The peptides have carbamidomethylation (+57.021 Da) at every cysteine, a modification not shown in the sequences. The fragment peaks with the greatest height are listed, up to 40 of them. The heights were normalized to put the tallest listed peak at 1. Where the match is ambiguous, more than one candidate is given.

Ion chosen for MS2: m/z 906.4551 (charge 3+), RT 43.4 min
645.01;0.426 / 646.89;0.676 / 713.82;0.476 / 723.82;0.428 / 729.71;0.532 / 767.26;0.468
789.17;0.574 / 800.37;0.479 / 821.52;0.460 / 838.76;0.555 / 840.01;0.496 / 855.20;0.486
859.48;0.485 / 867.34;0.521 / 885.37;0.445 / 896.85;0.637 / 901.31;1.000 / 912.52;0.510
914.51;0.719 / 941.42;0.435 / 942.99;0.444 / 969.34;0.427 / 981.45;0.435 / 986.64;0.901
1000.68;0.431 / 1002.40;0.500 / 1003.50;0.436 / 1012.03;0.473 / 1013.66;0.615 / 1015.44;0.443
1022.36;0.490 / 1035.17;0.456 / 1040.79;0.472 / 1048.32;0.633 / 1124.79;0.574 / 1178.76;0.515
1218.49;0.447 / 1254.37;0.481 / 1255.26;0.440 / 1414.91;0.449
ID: KNESVTILTATSGDTGAAVANAFYGMK
Probability: 0.60
Other candidates: something else (0.40)
Identified fragments:
b18^2	859.48
b8	885.37
y8	901.31
b9	986.64
y9	1000.68

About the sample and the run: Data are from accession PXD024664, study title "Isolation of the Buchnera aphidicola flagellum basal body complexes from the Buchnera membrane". Species of origin: Buchnera aphidicola str. APS (Acyrthosiphon pisum). Proteolysis was carried out with trypsin. For these measurements the instrument was Orbitrap Fusion. Low-resolution MS/MS; allow 0.5 m/z on fragment masses.